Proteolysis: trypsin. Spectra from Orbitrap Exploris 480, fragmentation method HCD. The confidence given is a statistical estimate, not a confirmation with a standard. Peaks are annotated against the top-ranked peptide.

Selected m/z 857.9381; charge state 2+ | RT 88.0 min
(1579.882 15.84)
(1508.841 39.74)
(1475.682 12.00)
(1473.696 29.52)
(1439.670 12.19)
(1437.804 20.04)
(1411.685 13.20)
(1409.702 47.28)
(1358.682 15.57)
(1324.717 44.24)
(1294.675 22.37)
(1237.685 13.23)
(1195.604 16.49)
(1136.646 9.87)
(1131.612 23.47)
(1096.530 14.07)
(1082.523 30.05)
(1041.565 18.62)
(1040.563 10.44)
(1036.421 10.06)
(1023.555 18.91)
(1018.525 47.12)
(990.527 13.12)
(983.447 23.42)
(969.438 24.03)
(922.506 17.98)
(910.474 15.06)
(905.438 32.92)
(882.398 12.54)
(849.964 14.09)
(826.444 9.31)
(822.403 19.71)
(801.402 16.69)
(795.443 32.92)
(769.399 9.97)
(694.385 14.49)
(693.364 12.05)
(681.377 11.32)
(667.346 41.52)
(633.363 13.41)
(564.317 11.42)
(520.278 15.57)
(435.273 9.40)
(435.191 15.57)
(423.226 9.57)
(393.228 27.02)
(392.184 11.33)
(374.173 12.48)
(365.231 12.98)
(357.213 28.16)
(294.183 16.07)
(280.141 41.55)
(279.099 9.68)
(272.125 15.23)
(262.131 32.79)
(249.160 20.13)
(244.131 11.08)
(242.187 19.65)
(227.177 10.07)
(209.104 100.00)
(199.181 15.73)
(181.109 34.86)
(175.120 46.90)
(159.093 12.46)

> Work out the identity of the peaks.
- 175.120: y1
- 435.273: y3
- 564.317: y4
- 693.364: y5
- 822.403: y6
- 969.438: y7
- 1082.523: y8
- 1195.604: y9
- 1358.682: y10
- 1473.696: y11
- 801.402: y12++
- 242.187: b2
- 357.213: b3
- 520.278: b4
- 633.363: b5
- 905.438: y7-CH4SO
- 1018.525: y8-CH4SO
- 1131.612: y9-CH4SO
- 1294.675: y10-CH4SO
- 1409.702: y11-CH4SO
- 769.399: y12-CH4SO++
- 392.184: int. DYL

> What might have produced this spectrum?
1. IKDYLLM(ox)EEEFIR (prob. 0.99)

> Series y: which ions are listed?
y1, y3, y4, y5, y6, y7, y8, y9, y10, y11 and y12.